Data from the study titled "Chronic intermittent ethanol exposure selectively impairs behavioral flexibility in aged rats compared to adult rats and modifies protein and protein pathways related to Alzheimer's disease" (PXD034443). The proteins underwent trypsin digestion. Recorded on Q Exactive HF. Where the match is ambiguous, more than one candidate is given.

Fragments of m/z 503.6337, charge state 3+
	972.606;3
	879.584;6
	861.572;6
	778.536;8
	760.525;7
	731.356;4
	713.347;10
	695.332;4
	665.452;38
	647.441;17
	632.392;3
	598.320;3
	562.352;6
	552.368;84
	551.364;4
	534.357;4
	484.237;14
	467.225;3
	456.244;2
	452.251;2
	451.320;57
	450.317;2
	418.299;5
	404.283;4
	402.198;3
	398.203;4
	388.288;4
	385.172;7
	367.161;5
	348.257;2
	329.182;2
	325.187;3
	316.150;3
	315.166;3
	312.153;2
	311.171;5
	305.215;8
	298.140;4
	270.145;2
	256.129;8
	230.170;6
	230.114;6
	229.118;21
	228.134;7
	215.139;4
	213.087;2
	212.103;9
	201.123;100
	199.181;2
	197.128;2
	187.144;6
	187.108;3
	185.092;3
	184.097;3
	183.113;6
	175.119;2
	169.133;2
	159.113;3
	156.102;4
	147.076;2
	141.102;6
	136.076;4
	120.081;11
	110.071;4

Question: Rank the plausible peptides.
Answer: DLSSVQTLLTK[+304.2071]
How sure: 99%

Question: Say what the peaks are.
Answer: 159.113: SV-CO internal, 187.108: SV internal, 187.144: TL-CO internal, 197.128: TL-H2O internal, 201.123: a2, 212.103: QT-H2O internal, 215.139: TL internal, 228.134: VQ internal, 229.118: b2, 230.114: QT internal, 298.140: b3-H2O, 305.215: whole tag, 311.171: VQT-H2O internal, 315.166: SVQ internal, 316.150: b3, 329.182: VQT internal, 385.172: b4-H2O, 402.198: SSVQ internal, 451.320: y1, 484.237: b5-H2O, 534.357: y2-H2O, 552.368: y2, 647.441: y3-H2O, 665.452: y3, 713.347: b7-H2O, 731.356: b7, 760.525: y4-H2O, 778.536: y4, 861.572: y5-H2O, 879.584: y5

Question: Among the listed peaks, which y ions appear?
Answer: y1, y2, y3, y4 and y5.